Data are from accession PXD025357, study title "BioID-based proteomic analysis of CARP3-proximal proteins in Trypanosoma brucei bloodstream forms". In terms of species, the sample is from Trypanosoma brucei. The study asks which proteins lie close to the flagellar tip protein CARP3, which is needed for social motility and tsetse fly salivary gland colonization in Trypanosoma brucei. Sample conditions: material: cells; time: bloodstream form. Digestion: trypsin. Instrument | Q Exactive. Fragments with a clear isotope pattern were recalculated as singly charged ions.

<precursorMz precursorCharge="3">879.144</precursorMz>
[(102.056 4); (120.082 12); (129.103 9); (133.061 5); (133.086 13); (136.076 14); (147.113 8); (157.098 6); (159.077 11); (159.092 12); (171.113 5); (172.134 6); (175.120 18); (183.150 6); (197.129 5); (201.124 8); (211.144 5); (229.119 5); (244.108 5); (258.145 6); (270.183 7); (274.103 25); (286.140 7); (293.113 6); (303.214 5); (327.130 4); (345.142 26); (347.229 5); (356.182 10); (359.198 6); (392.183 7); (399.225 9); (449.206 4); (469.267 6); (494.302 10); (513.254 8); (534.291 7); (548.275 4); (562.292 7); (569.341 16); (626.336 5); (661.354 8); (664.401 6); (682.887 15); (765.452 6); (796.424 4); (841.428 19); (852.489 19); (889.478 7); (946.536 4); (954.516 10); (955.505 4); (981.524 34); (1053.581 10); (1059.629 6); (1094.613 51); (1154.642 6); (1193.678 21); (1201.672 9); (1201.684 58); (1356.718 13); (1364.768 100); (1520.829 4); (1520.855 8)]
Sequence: SADAIGWLTSLGVPLTVLSQLGGHSR (confidence 90%)
Theoretical neutral mass: 2634.4129 Da
Intensity explained: 37%
Cleavages seen: 11 of 25
Precursor neutral mass: 2634.410 Da
Peak labels: 159.077 -> b2, 159.092 -> immonium W, 175.120 -> y1, 258.145 -> internal SLG, 270.183 -> internal LGV, 274.103 -> b3, 327.130 -> b4-H2O, 345.142 -> b4, 513.254 -> y5, 626.336 -> y6, 682.887 -> y13^2, 841.428 -> y8, 954.516 -> y9, 1053.581 -> y10, 1364.768 -> y13, 1520.855 -> y15